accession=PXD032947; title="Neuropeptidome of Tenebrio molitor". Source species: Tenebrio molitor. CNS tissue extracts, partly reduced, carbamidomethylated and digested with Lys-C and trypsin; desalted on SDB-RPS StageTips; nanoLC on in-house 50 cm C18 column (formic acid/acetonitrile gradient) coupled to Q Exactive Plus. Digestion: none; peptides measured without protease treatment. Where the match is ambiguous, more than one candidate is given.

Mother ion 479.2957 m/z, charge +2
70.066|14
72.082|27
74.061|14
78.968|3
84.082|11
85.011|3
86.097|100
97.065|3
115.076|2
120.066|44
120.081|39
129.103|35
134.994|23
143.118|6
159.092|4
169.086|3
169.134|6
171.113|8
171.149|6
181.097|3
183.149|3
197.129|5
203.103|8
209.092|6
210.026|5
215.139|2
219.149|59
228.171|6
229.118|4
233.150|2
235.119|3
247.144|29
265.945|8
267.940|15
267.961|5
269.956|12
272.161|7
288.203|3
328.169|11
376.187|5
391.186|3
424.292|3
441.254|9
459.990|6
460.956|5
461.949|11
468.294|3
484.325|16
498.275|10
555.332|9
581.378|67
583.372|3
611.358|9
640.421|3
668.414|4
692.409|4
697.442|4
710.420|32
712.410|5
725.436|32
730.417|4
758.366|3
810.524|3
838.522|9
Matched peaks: y1+ at 120.066 | y2+ at 233.150 | y7+ at 730.417 | b2+ at 228.171 | b4+ at 424.292 | b5+ at 555.332 | b6+ at 668.414 | b7+ at 725.436 | b8+ at 838.522 | y2-H2O+ at 215.139 | y3-H2O+ at 272.161 | y7-H2O+ at 712.410 | a6+ at 640.421 | a7+ at 697.442 | a8+ at 810.524 | PVM internal at 328.169 | PVMI internal at 441.254 | PVMIG internal at 498.275 | PVMIGL internal at 611.358 | immonium P at 70.066 | immonium V at 72.082 | immonium T at 74.061 | immonium K-NH3 at 84.082 | immonium L/I at 86.097
Match: KVPVMIGLT
Confidence: almost certain, 99%
Competing matches: nothing close
Formula: C44H80N10O11S
Monoisotopic mass: 956.5729 Da
Precursor mass error: +4.1 ppm
Matched intensity: 42%
Bond coverage: 6 of 8
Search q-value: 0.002
Precursor neutral mass: 956.577 Da
Order not fixed by the main ion series: K1-V2, P3-V4